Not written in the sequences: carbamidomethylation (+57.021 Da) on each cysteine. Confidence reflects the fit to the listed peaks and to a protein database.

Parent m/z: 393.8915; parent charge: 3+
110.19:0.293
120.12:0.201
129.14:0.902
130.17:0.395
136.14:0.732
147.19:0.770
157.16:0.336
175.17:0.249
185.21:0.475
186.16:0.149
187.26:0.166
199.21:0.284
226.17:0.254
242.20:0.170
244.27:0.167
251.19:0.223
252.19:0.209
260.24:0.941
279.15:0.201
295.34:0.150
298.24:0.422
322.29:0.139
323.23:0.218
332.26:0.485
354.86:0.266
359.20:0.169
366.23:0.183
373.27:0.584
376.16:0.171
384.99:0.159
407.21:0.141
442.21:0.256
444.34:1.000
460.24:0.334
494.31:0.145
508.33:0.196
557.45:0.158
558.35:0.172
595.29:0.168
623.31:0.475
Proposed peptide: TDKDYLALLK [high]
Mods: none | Formula: C54H90N12O17 | Calculated mass: 1178.6547 Da | Precursor mass error: -1.7 ppm | Bonds covered: 6 of 9 | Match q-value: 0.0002 | Precursor neutral mass: 1178.653 Da | Order not shown by the fragments: T1-D4
Explained peaks: 147.19 [y1 +K]; 260.24 [y2 +L]; 373.27 [y3 +L]; 187.26 [y3++]; 444.34 [y4 +A]; 557.45 [y5 +L]; 279.15 [y5++]; 460.24 [b4]; 623.31 [b5 +Y]; 129.14 [y1-H2O]; 242.20 [y2-H2O]; 442.21 [b4-H2O]; 508.33 [b9-H2O++]; 136.14 [immonium Y]

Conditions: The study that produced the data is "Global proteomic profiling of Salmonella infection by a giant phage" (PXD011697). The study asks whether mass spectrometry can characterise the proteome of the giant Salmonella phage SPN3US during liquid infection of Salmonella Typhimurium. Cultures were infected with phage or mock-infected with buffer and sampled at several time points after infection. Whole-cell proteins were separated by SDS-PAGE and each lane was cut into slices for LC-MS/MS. Digestion enzyme: trypsin. What were the spectra measured on? Orbitrap Fusion Lumos. The fragment scans are low resolution (about ±0.5 m/z).